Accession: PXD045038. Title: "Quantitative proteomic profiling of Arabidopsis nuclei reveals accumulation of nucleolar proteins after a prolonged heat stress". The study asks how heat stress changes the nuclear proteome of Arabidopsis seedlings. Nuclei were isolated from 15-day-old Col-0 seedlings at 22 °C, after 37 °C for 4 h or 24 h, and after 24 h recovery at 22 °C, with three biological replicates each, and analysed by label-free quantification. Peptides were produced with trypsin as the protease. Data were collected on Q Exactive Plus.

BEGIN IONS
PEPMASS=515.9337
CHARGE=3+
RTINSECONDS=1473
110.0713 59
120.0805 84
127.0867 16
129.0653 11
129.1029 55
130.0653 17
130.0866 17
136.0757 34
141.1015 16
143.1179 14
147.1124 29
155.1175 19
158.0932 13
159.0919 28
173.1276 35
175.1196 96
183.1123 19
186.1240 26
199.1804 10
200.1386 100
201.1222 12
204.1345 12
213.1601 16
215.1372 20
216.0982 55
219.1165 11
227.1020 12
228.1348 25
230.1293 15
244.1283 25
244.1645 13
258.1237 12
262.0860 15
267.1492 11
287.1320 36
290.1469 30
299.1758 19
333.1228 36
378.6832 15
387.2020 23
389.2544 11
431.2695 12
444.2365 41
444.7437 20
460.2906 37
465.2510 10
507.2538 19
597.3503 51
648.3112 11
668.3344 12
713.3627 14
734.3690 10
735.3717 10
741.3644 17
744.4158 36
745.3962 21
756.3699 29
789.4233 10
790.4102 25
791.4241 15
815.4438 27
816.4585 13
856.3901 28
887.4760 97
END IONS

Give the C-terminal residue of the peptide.
Arginine, symbol R.

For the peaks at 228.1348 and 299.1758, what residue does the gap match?
Difference 71.0410, in line with alanine (A) (residue mass 71.0371).

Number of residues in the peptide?
Peptide length = 13 residues.

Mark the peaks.
200.1386 (a2) | 887.4760 (y7) | 175.1196 (y1) | 120.0805 (imm. F) | 444.2365 (y7^2) | 333.1228 (ANM[+15.9949] internal) | 756.3699 (b7) | 228.1348 (b2) | 790.4102 (y6) | 387.2020 (y6-NH3^2) | 299.1758 (b3) | 713.3627 (PPFDQK internal) | 158.0932 (y1-NH3) | 431.2695 (y3) | 789.4233 (b8-CH4SO)

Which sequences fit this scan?
NIANM[+15.9949]VPPFDQKR [firm]

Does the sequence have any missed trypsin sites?
Yes; the enzyme missed 1, after K12.

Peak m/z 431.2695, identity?
The ion observed at m/z 431.2695 is y3. It represents the last 3 residues (QKR), charge 1+.

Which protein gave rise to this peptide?
Beta carbonic anhydrase 4 (BCA4, Q94CE4), residues 132 to 144; it is shared, with other genes numbering 2.

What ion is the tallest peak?
The ion a2 accounts for m/z 200.1386: the first 2 residues (NI), charge 1+, minus CO.